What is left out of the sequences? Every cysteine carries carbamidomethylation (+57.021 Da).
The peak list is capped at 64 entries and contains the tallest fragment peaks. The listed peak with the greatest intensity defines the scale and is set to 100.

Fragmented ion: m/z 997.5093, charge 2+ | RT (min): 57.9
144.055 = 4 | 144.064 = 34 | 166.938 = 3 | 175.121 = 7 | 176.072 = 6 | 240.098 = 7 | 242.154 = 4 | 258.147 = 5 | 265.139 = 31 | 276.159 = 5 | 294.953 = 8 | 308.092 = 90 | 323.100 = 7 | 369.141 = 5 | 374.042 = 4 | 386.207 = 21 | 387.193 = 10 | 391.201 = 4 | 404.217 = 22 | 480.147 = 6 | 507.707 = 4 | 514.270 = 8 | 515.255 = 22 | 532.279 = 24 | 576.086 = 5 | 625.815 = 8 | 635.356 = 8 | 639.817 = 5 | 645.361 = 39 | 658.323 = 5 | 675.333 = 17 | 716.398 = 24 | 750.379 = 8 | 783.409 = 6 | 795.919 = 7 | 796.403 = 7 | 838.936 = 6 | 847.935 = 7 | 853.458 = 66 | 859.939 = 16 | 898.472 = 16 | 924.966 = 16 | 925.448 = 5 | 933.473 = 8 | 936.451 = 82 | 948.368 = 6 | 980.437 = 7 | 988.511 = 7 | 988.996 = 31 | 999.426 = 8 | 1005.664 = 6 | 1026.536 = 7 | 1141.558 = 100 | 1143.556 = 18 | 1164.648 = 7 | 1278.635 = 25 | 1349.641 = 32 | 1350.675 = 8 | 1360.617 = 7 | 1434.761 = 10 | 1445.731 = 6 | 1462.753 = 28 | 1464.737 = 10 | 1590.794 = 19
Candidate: LADELRAEQDHALQQEK (99%)
Mods: none | Molecular formula: C83H136N26O31 | Backbone bonds with an ion: 10 of 16 | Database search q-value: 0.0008 | Neutral mass: 1993.004 Da | Order not shown by the fragments: L1-D3, L5-E8, E16-K17
Assignments:
144.055 = 4 <?> | 144.064 = 34 <?> | 166.938 = 3 <?> | 175.121 = 7 <?> | 176.072 = 6 <?> | 240.098 = 7 <?> | 242.154 = 4 <int. LQ> | 258.147 = 5 <y2-H2O> | 265.139 = 31 <?> | 276.159 = 5 <y2> | 294.953 = 8 <?> | 308.092 = 90 <?> | 323.100 = 7 <?> | 369.141 = 5 <?> | 374.042 = 4 <?> | 386.207 = 21 <y3-H2O> | 387.193 = 10 <y3-NH3> | 391.201 = 4 <?> | 404.217 = 22 <y3> | 480.147 = 6 <?> | 507.707 = 4 <?> | 514.270 = 8 <y4-H2O> | 515.255 = 22 <y4-NH3> | 532.279 = 24 <y4> | 576.086 = 5 <?> | 625.815 = 8 <?> | 635.356 = 8 <?> | 639.817 = 5 <b11^2+> | 645.361 = 39 <y5> | 658.323 = 5 <?> | 675.333 = 17 <b12^2+> | 716.398 = 24 <y6> | 750.379 = 8 <?> | 783.409 = 6 <y13^2+> | 795.919 = 7 <b14^2+> | 796.403 = 7 <?> | 838.936 = 6 <y14-H2O^2+> | 847.935 = 7 <y14^2+> | 853.458 = 66 <y7> | 859.939 = 16 <b15^2+> | 898.472 = 16 <b8> | 924.966 = 16 <?> | 925.448 = 5 <?> | 933.473 = 8 <?> | 936.451 = 82 <?> | 948.368 = 6 <?> | 980.437 = 7 <?> | 988.511 = 7 <precursor-H2O^2+> | 988.996 = 31 <precursor-NH3^2+> | 999.426 = 8 <?> | 1005.664 = 6 <?> | 1026.536 = 7 <b9> | 1141.558 = 100 <b10> | 1143.556 = 18 <?> | 1164.648 = 7 <?> | 1278.635 = 25 <b11> | 1349.641 = 32 <b12> | 1350.675 = 8 <?> | 1360.617 = 7 <?> | 1434.761 = 10 <?> | 1445.731 = 6 <b13-NH3> | 1462.753 = 28 <b13> | 1464.737 = 10 <?> | 1590.794 = 19 <b14>

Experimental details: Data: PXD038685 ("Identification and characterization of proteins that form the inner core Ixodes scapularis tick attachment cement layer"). Species in the dataset: Ixodes scapularis and Oryctolagus cuniculus. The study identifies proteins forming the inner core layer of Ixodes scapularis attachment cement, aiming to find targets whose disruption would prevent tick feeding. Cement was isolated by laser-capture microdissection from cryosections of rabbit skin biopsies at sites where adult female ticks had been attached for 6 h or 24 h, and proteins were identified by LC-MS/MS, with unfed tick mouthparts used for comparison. Proteolysis was carried out with trypsin. MS/MS acquired on Q Exactive HF.